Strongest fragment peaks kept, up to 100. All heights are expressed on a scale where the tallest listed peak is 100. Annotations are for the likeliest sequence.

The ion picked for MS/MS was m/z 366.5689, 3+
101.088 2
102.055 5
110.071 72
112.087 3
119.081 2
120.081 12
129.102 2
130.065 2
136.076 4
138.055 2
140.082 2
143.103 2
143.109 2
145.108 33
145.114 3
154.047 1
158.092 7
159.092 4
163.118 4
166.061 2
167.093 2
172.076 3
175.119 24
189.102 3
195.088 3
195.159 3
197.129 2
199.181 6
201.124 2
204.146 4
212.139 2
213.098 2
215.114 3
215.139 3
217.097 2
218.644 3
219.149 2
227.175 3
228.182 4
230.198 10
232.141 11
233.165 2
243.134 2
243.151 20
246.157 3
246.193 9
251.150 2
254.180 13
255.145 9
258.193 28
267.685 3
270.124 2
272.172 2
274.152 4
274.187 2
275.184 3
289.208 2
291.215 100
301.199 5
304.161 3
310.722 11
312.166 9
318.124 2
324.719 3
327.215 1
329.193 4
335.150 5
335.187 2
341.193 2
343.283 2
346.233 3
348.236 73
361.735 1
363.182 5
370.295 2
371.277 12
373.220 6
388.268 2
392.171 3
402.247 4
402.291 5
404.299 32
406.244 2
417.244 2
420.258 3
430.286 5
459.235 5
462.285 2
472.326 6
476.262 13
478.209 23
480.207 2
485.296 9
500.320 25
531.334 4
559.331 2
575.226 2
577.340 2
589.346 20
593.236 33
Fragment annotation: 291.215 = y1, 348.236 = y2, 485.296 = y3, 243.151 = y3^2, 258.193 = b1, 371.277 = b2, 500.320 = b3, 274.187 = y1-NH3, 230.198 = a1, 343.283 = a2, 472.326 = a3, 167.093 = internal-HG-CO, 195.088 = internal-HG, 215.139 = internal-IE-CO, 243.134 = internal-IE, 251.150 = internal-IH, 102.055 = imm(E), 110.071 = imm(H), 145.108 = tag ion
Top hit: (itraq4)-LIEIHGK(itraq4)
Posterior probability: 0.95
Elemental formula: C45[13C]6H88N12[15N]2O12 | Share of listed intensity explained: 50% | Bond coverage: 6 of 6 | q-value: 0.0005 | Precursor neutral mass: 1096.685 Da | Residues whose order the peaks leave open: none

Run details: This one is from Mus musculus. Sample conditions: material: sperm; itraq mix: Cmtm4 knockout and wild type. The peptides result from digestion with trypsin. Tandem mass spectra were obtained on Q Exactive.